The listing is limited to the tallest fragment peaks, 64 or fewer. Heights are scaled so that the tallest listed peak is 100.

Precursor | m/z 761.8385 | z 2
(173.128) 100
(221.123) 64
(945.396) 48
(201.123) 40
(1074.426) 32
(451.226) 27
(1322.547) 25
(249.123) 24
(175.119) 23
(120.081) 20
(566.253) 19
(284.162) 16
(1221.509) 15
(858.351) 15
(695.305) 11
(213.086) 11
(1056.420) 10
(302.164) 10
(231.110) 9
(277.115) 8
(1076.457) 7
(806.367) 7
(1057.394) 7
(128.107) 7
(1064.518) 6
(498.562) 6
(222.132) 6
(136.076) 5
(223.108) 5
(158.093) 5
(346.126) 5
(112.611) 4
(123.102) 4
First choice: TVTFESYEDFER, 99%
Error: +0.1 ppm
Explained intensity: 75%
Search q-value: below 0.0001
From protein: 30S ribosomal protein S16 (SPD_1566, A0A0H2ZLS3)
Order not fixed by the main ion series: T1-V2, F10-E11
Fragment ions:
120.081	immonium F
136.076	immonium Y
158.093	y1-NH3
173.128	a2
175.119	y1
201.123	b2
231.110	int TF-H2O
249.123	int TF
284.162	b3-H2O
451.226	y3
566.253	y4
695.305	y5
858.351	y6
945.396	y7
1056.420	y8-H2O
1057.394	y8-NH3
1074.426	y8
1221.509	y9
1322.547	y10

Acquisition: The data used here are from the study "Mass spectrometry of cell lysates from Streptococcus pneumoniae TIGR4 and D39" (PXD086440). Species listed for the study: Streptococcus pneumoniae TIGR4 and Streptococcus pneumoniae D39. Experimental condition: strain: TIGR4; genotype: wild type; material: cell lysate; extract: size-exclusion fractions 4-5, >10 kDa, SDS-PAGE band. Protease used: trypsin. Recorded on Q Exactive HF.